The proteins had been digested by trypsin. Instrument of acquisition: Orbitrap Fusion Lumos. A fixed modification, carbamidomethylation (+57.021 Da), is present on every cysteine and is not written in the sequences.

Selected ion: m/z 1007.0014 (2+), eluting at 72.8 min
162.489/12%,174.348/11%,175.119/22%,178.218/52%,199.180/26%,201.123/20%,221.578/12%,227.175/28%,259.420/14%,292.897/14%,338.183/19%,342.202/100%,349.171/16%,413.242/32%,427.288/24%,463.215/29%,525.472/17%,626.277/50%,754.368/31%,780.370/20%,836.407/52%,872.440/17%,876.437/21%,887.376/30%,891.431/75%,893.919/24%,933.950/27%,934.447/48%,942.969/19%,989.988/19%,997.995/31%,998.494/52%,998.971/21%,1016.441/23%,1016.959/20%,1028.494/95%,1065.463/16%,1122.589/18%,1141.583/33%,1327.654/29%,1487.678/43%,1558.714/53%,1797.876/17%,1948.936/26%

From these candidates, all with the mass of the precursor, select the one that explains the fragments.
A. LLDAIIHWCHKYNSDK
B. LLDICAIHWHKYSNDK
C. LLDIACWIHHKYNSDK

C = LLDIACWIHHKYNSDK.

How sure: near certain, 99%
Annotated peaks: 199.180 = a2+; 227.175 = b2+; 342.202 = b3+; 349.171 = y3+; 413.242 = int LDIA; 463.215 = y4+; 626.277 = y5+; 754.368 = y6+; 836.407 = y13++; 872.440 = b7+; 876.437 = b14++; 891.431 = y7+; 893.919 = y14++; 933.950 = b15++; 934.447 = b15++ M+1; 997.995 = precursor-H2O++; 998.494 = precursor-NH3++; 1028.494 = y8+; 1141.583 = y9+; 1327.654 = y10+; 1487.678 = y11+; 1558.714 = y12+